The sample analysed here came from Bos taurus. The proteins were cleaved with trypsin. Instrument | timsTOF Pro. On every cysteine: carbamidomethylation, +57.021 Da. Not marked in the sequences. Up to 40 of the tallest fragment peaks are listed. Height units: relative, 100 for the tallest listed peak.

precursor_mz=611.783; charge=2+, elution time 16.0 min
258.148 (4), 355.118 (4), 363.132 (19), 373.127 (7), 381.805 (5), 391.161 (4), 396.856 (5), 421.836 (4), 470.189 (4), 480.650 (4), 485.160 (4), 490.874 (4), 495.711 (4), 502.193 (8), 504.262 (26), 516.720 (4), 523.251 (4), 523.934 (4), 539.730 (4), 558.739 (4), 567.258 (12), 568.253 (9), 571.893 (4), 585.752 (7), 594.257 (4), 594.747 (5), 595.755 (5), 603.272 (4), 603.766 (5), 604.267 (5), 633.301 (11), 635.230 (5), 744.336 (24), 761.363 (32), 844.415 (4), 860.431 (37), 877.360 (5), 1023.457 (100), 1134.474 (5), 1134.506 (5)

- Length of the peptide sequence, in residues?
  Peptide length = 10 residues.

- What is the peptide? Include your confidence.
  AQM[Dioxidation]VQEDLEK
Probability correct: 0.90

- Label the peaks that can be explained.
  363.132 b3 | 391.161 int QM[Dioxidation]V | 504.262 y4 | 567.258 y9-H2O²⁺ | 603.272 p-NH3²⁺ | 633.301 y5 | 744.336 y6-NH3 | 761.363 y6 | 860.431 y7 | 1023.457 y8

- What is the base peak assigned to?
  mz=1023.457; ion=y8; description=the last 8 residues (MVQEDLEK), charge 1+

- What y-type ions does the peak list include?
  y4, y5, y6, y7 and y8.